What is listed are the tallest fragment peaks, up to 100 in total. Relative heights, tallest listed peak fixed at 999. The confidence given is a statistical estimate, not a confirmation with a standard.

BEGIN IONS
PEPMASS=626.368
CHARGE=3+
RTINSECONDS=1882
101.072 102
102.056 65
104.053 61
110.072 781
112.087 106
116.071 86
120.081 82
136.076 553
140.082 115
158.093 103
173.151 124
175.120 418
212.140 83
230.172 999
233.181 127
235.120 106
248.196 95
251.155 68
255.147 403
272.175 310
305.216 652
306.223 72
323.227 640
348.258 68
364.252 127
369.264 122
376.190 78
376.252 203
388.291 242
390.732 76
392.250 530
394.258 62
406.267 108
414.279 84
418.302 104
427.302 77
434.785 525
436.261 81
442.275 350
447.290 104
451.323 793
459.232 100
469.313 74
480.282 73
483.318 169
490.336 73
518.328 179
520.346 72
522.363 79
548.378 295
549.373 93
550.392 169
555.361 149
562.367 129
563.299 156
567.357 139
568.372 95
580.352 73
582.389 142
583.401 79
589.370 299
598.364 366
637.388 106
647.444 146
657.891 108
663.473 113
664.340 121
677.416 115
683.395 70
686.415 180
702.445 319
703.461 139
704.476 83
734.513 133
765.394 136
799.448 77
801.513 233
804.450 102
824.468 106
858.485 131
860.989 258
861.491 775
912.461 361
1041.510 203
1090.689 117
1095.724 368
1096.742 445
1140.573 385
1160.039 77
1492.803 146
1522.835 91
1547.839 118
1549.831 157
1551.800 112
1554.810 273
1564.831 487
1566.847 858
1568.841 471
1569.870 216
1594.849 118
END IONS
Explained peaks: 175.12 is y1, 272.18 is y2, 563.30 is y5, 664.34 is y6, 765.39 is y7, 912.46 is y8, 1041.51 is y9, 1140.57 is y10, 369.26 is b1^2, 483.32 is b3^2, 657.89 is b6^2, 686.42 is b7^2, 158.09 is y1-NH3, 255.15 is y2-NH3, 598.36 is b5-H2O^2, 677.42 is b7-H2O^2, 376.19 is VEF internal, 102.06 is imm(E), 112.09 is imm(R-NH3), 120.08 is imm(F), 136.08 is imm(Y), 305.22 is cleaved tag
Peptide call: [TMTpro]-K[TMTpro]VEFTTGAYPR [0.99]
Mods: a TMTpro tag on the N-terminus and a TMTpro tag on K1
Calculated mass: 1876.0704 Da
Matched intensity: 24%
Cleavages seen: 9 of 10
Protein: Gamma-aminobutyric acid receptor subunit beta-1 (Gabrb1, P50571)
Residues: 222-232
Observed mass: 1876.082 Da
Residues whose order the peaks leave open: A8-Y9

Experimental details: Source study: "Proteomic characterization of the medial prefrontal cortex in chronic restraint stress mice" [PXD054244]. The material is from Mus musculus. Conditions of this sample: material: medial prefrontal cortex. Digest: trypsin. MS instrument: Orbitrap Fusion Lumos.